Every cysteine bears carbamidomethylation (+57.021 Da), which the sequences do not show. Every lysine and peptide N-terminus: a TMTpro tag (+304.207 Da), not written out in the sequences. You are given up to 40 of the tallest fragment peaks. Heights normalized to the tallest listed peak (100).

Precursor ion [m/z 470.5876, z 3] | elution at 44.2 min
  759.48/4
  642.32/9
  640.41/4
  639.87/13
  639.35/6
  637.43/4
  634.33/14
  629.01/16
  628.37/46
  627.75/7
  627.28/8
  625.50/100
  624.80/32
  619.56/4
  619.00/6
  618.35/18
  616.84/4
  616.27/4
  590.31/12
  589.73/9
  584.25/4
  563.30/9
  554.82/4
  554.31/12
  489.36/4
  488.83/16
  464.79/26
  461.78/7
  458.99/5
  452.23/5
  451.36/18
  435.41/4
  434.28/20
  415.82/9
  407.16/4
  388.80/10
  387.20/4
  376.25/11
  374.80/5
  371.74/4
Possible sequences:
#1 RVSEAEMAGR [99%]
Molecular formula: C51[13C]7H101N17[15N]2O19S
Theoretical neutral mass: 1408.7417 Da
Error: -0.5 ppm
Matched intensity: 29%
Bond coverage: 6 of 9
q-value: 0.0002
Measured neutral mass: 1408.741 Da
Order taken from the database: R1-E4
Identified fragments: {"y4": 434.28, "y5": 563.30, "y6": 634.33, "b4++": 388.80, "b6++": 488.83, "b7++": 554.31, "b8++": 590.31, "b9++": 618.35, "b4-NH3": 759.48, "prec-H2O+++": 464.79, "y4 iso1": 435.41}

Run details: The sample is from Homo sapiens. Sample conditions: material: cultured cells; extract: OOPS interface (RNA-bound proteins); mixed conditions: mesothelioma patient-derived cell lines 7T, 8T, 13T and healthy primary control cells. Peptides were produced with trypsin as the protease. Mass spectrometer: Orbitrap Fusion Lumos. Fragmentation method: CID. Fragments were measured at unit resolution, so match them within 0.5 m/z.